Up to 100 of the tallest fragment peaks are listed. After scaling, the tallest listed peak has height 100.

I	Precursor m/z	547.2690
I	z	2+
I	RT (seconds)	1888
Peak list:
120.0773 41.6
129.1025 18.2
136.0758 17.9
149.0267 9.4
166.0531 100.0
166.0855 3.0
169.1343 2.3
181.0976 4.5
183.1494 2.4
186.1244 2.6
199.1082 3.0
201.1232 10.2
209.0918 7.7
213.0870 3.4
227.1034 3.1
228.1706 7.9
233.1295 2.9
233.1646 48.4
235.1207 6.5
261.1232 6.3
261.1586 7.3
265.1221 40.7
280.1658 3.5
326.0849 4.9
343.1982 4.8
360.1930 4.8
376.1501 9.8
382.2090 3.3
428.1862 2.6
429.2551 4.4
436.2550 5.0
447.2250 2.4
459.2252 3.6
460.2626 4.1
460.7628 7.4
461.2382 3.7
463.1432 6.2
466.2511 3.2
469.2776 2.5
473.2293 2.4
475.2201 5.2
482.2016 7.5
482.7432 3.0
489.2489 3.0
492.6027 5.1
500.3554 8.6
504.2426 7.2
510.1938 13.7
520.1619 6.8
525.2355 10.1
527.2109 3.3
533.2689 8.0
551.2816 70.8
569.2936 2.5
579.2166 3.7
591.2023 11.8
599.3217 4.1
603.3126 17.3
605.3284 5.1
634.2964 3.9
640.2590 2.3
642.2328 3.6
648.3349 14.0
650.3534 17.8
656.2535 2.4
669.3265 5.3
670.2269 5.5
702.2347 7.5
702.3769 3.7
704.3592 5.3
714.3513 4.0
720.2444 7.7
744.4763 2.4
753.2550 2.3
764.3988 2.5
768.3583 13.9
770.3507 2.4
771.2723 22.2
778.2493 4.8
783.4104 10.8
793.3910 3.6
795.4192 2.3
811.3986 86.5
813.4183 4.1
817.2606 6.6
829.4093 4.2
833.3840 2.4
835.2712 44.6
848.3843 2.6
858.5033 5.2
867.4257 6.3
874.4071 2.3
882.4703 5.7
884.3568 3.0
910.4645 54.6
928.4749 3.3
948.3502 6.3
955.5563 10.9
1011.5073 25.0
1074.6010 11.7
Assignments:
m/z 166.0531: y1+ +M(+15.99)
m/z 265.1221: y2+ +V
m/z 428.1862: y3+ +Y
m/z 525.2355: y4+ +P
m/z 640.2590: y5+ +D
m/z 768.3583: y6+ +K
m/z 867.4257: y7+ +V
m/z 482.7432: y8++ +P
m/z 227.1034: b2+ +EP
m/z 569.2936: b5+ +VKD
m/z 829.4093: b7+ +PY
m/z 928.4749: b8+ +V
m/z 201.1232: y2-CH4SO+
m/z 461.2382: y4-CH4SO+
m/z 704.3592: y6-CH4SO+
m/z 209.0918: b2-H2O+
m/z 436.2550: b4-H2O+
m/z 551.2816: b5-H2O+
m/z 648.3349: b6-H2O+
m/z 811.3986: b7-H2O+
m/z 910.4645: b8-H2O+
m/z 199.1082: a2+
m/z 213.0870: internal DP
m/z 228.1706: internal VK
m/z 233.1295: internal PY-CO
m/z 261.1232: internal PY
m/z 343.1982: internal VKD
m/z 360.1930: internal PYV
m/z 376.1501: internal DPY
m/z 475.2201: internal DPYV
m/z 504.2426: internal KDPY
m/z 136.0758: immonium Y
Matches:
1) EPVKDPYVM(+15.99) 99%
Modified residues: oxidation on M9
Molecular formula: C49H76N10O16S
Bond coverage: 8 of 8
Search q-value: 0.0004
Organism: Homo sapiens
Order taken from the database: none

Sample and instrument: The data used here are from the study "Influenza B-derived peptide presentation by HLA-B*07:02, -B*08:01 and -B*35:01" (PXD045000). Sample organism: Homo sapiens. Conditions of this sample: strain: C1R.B*35:01; material: B-lymphoblastoid cells; genotype: transfected with HLA-B*35:01; treatment: uninfected; extract: HLA class I peptides immunopurified with W6/32 antibody; fraction: pool 5. The peptides under study were measured in the absence of a protease digestion step. Measurements were performed with Q Exactive as the instrument.